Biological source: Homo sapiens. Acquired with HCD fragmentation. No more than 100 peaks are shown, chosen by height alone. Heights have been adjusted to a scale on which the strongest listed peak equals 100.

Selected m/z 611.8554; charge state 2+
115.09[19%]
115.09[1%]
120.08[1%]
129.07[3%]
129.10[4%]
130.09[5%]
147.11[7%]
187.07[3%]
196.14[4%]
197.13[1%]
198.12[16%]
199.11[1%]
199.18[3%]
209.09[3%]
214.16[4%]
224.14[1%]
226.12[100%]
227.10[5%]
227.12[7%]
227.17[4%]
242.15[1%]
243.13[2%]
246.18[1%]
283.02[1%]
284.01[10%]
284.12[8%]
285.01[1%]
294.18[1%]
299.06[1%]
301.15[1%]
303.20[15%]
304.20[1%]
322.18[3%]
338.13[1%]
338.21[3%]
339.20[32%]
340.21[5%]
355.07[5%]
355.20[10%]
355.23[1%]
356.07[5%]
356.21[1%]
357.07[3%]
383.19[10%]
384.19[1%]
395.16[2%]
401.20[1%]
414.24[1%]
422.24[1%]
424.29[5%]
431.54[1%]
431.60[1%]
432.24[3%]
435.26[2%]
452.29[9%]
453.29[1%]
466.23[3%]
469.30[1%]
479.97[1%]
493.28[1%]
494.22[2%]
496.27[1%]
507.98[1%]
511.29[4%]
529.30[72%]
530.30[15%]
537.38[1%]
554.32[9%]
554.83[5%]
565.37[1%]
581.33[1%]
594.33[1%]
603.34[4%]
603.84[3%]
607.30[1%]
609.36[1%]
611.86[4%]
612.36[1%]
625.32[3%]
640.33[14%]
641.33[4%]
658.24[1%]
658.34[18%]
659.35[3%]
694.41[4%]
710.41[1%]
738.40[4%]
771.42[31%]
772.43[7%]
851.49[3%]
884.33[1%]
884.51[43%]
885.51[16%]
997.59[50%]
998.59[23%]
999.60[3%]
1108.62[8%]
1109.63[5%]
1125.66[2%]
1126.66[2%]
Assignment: PQILLEPEGVK (prob. 0.99)
Calculated mass: 1221.6969 Da; Precursor error: -0.5 ppm; Backbone bonds with an ion: 10 of 10; Protein's organism: Homo sapiens; Precursor neutral mass: 1221.696 Da; Order not fixed by the main ion series: none
Fragment ions:
y1-H2O: 129.10
y1-NH3: 130.09
y1: 147.11
int(EG): 187.07
a2: 198.12
int(EP-CO): 199.11
int(IL-CO): 199.18
b2-NH3: 209.09
int(QI-CO): 214.16
b2: 226.12
int(EP): 227.10
b2 iso1: 227.12
int(IL): 227.17
int(QI): 242.15
int(LE): 243.13
y2: 246.18
int(PEG): 284.12
y3: 303.20
y3 iso1: 304.20
b3-NH3: 322.18
b3: 339.20
b3 iso1: 340.21
int(QIL): 355.23
int(PEGV): 383.19
int(PEGV) iso1: 384.19
y4-H2O: 414.24
a4: 424.29
y4: 432.24
b4-NH3: 435.26
b4: 452.29
int(ILLE): 469.30
y5-H2O: 511.29
y5: 529.30
y5 iso1: 530.30
a5: 537.38
y10-H2O^2: 554.32
y10-H2O^2 iso1: 554.83
b5: 565.37
parent-NH3^2: 603.34
parent-NH3^2 iso1: 603.84
parent^2: 611.86
parent^2 iso1: 612.36
y6-H2O: 640.33
y6-H2O iso1: 641.33
y6: 658.34
y6 iso1: 659.35
b6: 694.41
y7: 771.42
y7 iso1: 772.43
y8: 884.51
y8 iso1: 885.51
y9: 997.59
y9 iso1: 998.59
y9 iso2: 999.60
y10-NH3: 1108.62
y10-NH3 iso1: 1109.63
y10: 1125.66
y10 iso1: 1126.66